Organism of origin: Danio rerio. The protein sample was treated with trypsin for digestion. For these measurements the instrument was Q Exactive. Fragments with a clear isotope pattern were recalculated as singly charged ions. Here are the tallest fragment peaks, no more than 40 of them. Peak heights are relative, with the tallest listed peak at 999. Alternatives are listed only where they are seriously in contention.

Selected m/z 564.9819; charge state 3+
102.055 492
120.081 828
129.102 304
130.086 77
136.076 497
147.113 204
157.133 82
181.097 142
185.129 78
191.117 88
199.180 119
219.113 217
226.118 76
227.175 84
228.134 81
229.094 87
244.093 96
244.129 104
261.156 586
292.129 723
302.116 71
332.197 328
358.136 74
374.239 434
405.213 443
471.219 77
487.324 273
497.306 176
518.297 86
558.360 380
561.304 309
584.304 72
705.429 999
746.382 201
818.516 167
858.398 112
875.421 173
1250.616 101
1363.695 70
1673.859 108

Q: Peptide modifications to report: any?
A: No, nothing to report.

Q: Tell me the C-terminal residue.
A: That is lysine (K).

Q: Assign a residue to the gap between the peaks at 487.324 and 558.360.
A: Delta = 71.036; match: alanine (A) (residue mass 71.037).

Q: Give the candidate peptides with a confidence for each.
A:
1. YQILNNEIFAILNK (almost certain, 99%)

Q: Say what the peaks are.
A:
ion	m/z
y1	147.113
y2	261.156
y3	374.239
y4	487.324
y5	558.360
y6	705.429
y7	818.516
b2	292.129
b3	405.213
b4	518.297
b6	746.382
b7	875.421
y1-H2O	129.102
y1-NH3	130.086
y2-NH3	244.129
b7-NH3	858.398
internal AI-CO	157.133
internal AI	185.129
internal FA-CO	191.117
internal IL-CO	199.180
internal FA	219.113
internal IL	227.175
internal LN	228.134
internal NN	229.094
internal NE	244.093
internal IFA	332.197
internal NNE	358.136
internal LNNE	471.219
immonium E	102.055
immonium F	120.081
immonium Y	136.076